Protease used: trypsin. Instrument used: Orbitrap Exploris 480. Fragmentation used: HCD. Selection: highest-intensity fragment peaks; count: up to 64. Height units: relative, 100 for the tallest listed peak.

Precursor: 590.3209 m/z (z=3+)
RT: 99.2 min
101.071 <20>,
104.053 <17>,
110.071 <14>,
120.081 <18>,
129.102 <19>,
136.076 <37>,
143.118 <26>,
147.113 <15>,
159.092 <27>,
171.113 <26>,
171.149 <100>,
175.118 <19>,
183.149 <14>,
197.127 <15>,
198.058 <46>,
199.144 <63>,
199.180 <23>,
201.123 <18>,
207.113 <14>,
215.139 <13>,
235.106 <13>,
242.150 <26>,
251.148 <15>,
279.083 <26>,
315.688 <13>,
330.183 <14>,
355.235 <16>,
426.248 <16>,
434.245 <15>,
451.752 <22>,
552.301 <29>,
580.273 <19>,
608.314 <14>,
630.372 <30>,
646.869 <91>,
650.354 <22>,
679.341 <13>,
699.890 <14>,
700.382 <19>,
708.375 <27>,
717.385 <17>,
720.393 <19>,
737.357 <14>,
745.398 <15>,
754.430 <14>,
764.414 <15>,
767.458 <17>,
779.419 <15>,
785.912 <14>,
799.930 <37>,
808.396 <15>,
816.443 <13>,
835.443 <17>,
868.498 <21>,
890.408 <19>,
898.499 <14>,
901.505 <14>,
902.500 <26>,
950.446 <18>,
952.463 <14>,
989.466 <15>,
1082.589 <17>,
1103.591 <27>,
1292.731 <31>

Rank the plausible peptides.
VVMM[Oxidation]PLDVTHQLLTR
Confidence in the match: 98%
Not ruled out: none in contention

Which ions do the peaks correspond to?
101.071 imm Q | 104.053 imm M | 110.071 imm H | 171.149 a2 | 175.118 y1 | 199.144 b2 | 330.183 b3 | 355.235 int(QLL) | 426.248 y7-NH3++ | 646.869 y11++ | 720.393 y12++ | 767.458 y6 | 785.912 y13++ | 835.443 y14++ | 868.498 y7 | 1082.589 y9 | 1292.731 y11

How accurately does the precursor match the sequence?
theoretical_mz=590.3198; error=+1.9 ppm.

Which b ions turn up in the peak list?
b2 and b3.

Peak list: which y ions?
y1, y6, y7, y9, y11, y12, y13 and y14.